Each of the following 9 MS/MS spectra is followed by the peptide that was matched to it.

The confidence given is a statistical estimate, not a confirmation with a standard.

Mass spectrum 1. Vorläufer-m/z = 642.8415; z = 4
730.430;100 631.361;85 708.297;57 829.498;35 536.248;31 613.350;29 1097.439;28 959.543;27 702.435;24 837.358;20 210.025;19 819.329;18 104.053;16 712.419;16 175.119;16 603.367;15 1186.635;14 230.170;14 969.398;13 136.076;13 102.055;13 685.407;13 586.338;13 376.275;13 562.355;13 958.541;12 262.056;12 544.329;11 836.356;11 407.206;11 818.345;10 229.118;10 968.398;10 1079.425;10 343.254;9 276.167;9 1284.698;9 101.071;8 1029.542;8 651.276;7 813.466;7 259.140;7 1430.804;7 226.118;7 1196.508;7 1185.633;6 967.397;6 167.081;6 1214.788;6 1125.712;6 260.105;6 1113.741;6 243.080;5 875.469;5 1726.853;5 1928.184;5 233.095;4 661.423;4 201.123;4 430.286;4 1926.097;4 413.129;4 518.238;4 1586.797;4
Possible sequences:
1) [TMT6plex]-EK[TMT6plex]EDPEPSTDGTYVWK[TMT6plex], highly likely
Peak identities:
ion	m/z
y1 +K[TMT6plex]	376.275
y2 +W	562.355
y3 +V	661.423
b6	1186.635
b10	1586.797
b12-H2O	1726.853
imm E	102.055
imm Y	136.076
whole tag	230.170

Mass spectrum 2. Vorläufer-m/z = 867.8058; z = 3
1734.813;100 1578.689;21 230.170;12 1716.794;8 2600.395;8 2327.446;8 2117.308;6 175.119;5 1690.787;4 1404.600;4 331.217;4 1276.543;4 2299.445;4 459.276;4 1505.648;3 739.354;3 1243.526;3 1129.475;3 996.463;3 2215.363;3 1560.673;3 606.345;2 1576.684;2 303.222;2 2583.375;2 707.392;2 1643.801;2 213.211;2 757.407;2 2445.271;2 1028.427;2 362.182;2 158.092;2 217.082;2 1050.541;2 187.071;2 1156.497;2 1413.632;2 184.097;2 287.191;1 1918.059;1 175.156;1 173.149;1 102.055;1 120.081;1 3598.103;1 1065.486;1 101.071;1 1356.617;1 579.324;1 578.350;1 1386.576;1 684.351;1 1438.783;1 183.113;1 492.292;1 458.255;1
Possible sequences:
1) [TMT6plex]-NNPEPWNK[TMT6plex]LGPNDQYK[TMT6plex], highly likely
Peak identities:
ion	m/z
y7	1050.541
y12	1918.059
b2 +[TMT6plex]-NN	458.255
b4 +PE	684.351
b8	1438.783
imm Q	101.071
imm E	102.055
whole tag	230.170

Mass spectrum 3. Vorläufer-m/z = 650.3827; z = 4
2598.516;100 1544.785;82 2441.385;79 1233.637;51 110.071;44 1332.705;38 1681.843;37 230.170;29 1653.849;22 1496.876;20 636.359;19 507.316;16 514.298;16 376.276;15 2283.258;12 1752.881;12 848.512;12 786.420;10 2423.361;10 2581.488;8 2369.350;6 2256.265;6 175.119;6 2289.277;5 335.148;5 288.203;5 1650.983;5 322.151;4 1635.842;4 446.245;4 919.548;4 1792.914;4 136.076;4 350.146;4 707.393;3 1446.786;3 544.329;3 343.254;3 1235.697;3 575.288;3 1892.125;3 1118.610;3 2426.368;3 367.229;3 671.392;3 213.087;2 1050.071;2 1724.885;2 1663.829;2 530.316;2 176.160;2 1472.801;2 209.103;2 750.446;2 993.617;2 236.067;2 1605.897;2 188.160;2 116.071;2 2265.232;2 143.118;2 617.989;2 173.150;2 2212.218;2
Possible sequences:
1) [TMT6plex]-LNSYIQGK[TMT6plex]NEK[TMT6plex]EMK[TMT6plex], highly likely
Peak identities:
ion	m/z
y1 +K[TMT6plex]	376.276
y2 +M	507.316
y3 +E	636.359
y4 +K[TMT6plex]	993.617
y8	1650.983
y10 +IQ	1892.125
y13 +NSY	2256.265
b1 +[TMT6plex]-L	343.254
b3 +NS	544.329
b4 +Y	707.393
b10	1605.897
p	2598.516
imm Y	136.076
whole tag	230.170

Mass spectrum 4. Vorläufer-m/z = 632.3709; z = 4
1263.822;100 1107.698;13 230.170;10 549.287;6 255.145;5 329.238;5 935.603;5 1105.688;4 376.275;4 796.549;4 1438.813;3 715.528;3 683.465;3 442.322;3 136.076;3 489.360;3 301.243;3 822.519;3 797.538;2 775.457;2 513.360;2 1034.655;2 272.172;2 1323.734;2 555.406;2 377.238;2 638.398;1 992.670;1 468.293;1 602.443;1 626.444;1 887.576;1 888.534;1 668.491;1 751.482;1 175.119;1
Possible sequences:
1) [TMT6plex]-IVILEYQPSK[TMT6plex]NMFEK[TMT6plex], highly likely
Peak identities:
ion	m/z
y1 +K[TMT6plex]	376.275
y8	1438.813
b2 +[TMT6plex]-IV	442.322
b3 +I	555.406
b4 +L	668.491
b5 +E	797.538
imm Y	136.076
whole tag	230.170

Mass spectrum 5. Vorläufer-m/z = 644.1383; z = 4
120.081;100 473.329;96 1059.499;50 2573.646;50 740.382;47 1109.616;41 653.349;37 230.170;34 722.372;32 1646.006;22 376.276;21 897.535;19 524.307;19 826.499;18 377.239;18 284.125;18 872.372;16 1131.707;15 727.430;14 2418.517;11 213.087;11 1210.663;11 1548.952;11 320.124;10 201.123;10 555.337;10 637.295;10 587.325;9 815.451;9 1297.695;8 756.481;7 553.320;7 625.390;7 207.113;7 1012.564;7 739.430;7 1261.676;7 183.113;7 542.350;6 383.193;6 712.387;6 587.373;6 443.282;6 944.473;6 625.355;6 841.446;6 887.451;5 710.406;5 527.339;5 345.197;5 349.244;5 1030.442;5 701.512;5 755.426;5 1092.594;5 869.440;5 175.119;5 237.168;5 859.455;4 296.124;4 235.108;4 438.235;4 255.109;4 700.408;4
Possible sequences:
1) [TMT6plex]-DPIPYLPPLEK[TMT6plex]LPHEK[TMT6plex], highly likely
Peak identities:
ion	m/z
y1 +K[TMT6plex]	376.276
y4 +PHE	739.430
y9	1548.952
y10 +P	1646.006
b1 +[TMT6plex]-D	345.197
b3 +PI	555.337
b5 +PY	815.451
y3-NH3	625.355
a3	527.339
whole tag	230.170

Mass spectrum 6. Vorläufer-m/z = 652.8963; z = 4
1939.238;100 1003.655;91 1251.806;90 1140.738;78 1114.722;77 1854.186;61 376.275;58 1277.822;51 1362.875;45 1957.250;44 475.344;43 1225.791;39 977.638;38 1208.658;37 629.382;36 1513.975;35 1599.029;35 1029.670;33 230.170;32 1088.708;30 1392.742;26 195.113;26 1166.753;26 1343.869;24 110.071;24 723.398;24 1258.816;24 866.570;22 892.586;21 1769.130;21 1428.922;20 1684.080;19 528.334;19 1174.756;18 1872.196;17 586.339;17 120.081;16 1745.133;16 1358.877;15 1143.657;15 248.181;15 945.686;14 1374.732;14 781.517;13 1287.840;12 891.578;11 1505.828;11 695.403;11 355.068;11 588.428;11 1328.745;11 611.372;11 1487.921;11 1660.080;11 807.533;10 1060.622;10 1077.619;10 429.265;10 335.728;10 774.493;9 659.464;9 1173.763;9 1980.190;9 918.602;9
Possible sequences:
1) [TMT6plex]-QAVTPPGLQEAINDLVK[TMT6plex]K[TMT6plex], highly likely
Peak identities:
ion	m/z
y1 +K[TMT6plex]	376.275
y4 +LVK[TMT6plex]	945.686
y6 +ND	1174.756
y7 +I	1287.840
y8 +A	1358.877
y9 +E	1487.921
y14	1980.190
b2 +[TMT6plex]-QA	429.265
b3 +V	528.334
b4 +T	629.382
b4-H2O	611.372
whole tag	230.170

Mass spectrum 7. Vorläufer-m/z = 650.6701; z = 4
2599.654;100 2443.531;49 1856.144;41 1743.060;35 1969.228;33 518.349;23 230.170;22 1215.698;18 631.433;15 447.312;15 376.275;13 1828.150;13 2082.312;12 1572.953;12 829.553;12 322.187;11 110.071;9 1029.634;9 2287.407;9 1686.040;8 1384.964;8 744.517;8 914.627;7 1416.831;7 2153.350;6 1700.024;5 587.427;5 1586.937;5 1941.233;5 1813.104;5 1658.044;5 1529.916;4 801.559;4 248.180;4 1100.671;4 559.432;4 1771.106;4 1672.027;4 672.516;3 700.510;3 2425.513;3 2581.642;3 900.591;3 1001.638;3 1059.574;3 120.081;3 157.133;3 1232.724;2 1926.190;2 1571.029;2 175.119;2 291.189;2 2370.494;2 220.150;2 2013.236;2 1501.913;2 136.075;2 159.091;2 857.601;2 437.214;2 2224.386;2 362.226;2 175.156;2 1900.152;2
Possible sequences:
1) [TMT6plex]-K[TMT6plex]LEAEADK[TMT6plex]IGLLLAAK[TMT6plex], almost certain
Peak identities:
ion	m/z
y1 +K[TMT6plex]	376.275
y2 +A	447.312
y3 +A	518.349
y4 +L	631.433
y5 +L	744.517
y6 +L	857.601
y7 +G	914.627
y9 +K[TMT6plex]I	1384.964
y11 +AD	1571.029
y13 +AE	1771.106
y14 +E	1900.152
y15 +L	2013.236
b1 +[TMT6plex]-K[TMT6plex]	587.427
b2 +L	700.510
b3 +E	829.553
b4 +A	900.591
b5 +E	1029.634
b6 +A	1100.671
b7 +D	1215.698
b8 +K[TMT6plex]	1572.953
b9 +I	1686.040
b10 +G	1743.060
b11 +L	1856.144
b12 +L	1969.228
b13 +L	2082.312
b14 +A	2153.350
b15 +A	2224.386
a1	559.432
a2	672.516
a3	801.559
a5	1001.638
a9	1658.044
a11	1828.150
a12	1941.233
p	2599.654
whole tag	230.170

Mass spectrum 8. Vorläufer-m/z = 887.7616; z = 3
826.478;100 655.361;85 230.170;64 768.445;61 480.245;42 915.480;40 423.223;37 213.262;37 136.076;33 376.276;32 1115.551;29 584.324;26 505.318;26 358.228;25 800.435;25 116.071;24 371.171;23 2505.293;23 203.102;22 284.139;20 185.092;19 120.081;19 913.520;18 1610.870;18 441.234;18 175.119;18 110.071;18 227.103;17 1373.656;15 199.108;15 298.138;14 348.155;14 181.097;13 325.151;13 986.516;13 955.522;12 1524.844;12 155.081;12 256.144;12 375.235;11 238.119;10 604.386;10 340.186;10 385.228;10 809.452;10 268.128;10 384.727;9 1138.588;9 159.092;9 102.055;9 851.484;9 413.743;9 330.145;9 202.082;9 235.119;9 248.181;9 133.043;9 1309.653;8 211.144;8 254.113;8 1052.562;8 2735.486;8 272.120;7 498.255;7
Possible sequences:
1) [TMT6plex]-GAPEALM[Oxidation]ANSGEPWSPSYLGPTSP, highly likely
Peak identities:
ion	m/z
y1 +P	116.071
y2 +S	203.102
b2 +[TMT6plex]-GA	358.228
b4 +PE	584.324
b5 +A	655.361
b6 +L	768.445
b7 +M[Oxidation]	915.480
b8 +A	986.516
b12	1373.656
y2-H2O	185.092
b7-CH4SO	851.484
b12-CH4SO	1309.653
internal APE	298.138
internal PSY-H2O	330.145
internal PSY	348.155
internal PWS	371.171
imm E	102.055
imm Y	136.076
imm W	159.092
whole tag	230.170

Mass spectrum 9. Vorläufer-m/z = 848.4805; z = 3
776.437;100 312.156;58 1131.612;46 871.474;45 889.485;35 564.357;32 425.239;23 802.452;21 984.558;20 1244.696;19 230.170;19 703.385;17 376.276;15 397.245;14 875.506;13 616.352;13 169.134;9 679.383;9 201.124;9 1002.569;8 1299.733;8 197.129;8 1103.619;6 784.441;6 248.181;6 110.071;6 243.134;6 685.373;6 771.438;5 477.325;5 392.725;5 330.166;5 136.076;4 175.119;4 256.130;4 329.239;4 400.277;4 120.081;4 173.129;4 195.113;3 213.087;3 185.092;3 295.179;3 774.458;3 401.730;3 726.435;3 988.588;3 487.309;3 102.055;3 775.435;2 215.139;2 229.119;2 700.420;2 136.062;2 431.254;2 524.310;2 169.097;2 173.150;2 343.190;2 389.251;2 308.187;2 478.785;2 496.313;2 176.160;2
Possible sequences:
1) [TMT6plex]-VASESVSLELPVDIVPDSTK[TMT6plex], almost certain
Peak identities:
ion	m/z
y1 +K[TMT6plex]	376.276
y2 +T	477.325
y3 +S	564.357
y4 +D	679.383
y5 +P	776.437
y6 +V	875.506
y7 +I	988.588
y8 +D	1103.619
y10 +PV	1299.733
y12++ +EL	771.438
b1 +[TMT6plex]-V	329.239
b2 +A	400.277
b3 +S	487.309
b4 +E	616.352
b5 +S	703.385
b6 +V	802.452
b7 +S	889.485
b8 +L	1002.569
b9 +E	1131.612
b10 +L	1244.696
b5-H2O	685.373
b6-H2O	784.441
b7-H2O	871.474
b8-H2O	984.558
a6	774.458
internal PV-CO	169.134
internal SL-CO	173.129
internal PD-CO	185.092
internal PV	197.129
internal SL	201.124
internal PD	213.087
internal LE-CO	215.139
internal DI	229.119
internal LE	243.134
internal PVD	312.156
internal SLE	330.166
internal LPVD	425.239
internal PVDIV	524.310
imm E	102.055
whole tag	230.170

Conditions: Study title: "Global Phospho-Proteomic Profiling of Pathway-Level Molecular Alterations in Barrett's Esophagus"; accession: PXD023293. Sample: Homo sapiens. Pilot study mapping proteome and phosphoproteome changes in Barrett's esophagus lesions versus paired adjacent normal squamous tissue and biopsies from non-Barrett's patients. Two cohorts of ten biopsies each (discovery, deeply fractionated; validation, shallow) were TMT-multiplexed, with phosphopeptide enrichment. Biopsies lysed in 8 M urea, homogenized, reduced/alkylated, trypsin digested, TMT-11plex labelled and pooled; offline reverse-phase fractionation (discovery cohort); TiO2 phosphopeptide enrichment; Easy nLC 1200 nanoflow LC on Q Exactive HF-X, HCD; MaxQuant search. Protein cleavage by trypsin. Data were collected on Q Exactive HF-X. Fragment peaks have been charge-reduced to 1+ wherever their charge could be determined.